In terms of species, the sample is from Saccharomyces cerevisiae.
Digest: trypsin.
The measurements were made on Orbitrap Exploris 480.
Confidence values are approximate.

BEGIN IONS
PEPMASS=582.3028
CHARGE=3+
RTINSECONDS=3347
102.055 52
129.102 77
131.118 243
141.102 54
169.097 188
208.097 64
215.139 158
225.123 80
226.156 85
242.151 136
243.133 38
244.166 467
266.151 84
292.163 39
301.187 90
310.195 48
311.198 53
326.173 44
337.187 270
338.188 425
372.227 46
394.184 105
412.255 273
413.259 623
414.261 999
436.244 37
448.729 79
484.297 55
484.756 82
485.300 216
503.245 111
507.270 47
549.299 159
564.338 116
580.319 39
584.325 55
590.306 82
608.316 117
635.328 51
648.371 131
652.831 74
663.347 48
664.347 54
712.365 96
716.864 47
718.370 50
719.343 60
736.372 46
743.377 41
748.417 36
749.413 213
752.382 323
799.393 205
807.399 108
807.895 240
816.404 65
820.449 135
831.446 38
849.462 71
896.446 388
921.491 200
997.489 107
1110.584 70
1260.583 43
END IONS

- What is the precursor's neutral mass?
  Using (m/z − 1.00728) × 3, the mass is 1743.887 Da.

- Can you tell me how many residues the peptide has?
  16 residues.

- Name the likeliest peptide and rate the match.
  LQAQH(+57.02)LTPSEPNAGPK (90%)

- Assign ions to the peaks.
  244.166: y2
896.446: y9
752.382: y14 2+
807.895: y15-NH3 2+
799.393: y8
242.151: b2
807.399: y15-H2O 2+
997.489: y10
394.184: int AQH(+57.02)
712.365: y7
301.187: y3
226.156: y2-H2O
225.123: b2-NH3
448.729: y9 2+
129.102: y1-H2O
652.831: y12 2+
849.462: b7
1110.584: y11
816.404: y15 2+
102.055: imm(E)
635.328: b5
716.864: y13 2+
507.270: int AQH(+57.02)L
372.227: y4
743.377: y14-H2O 2+
292.163: y6 2+
831.446: b7-H2O
748.417: b6

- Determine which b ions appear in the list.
  b2, b5, b6 and b7.

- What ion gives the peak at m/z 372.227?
  At m/z 372.227 the ion is y4, which denotes the last 4 residues (AGPK), charge 1+.

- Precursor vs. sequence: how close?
  By calculation the m/z is 582.3041, which means an error of -2.2 ppm.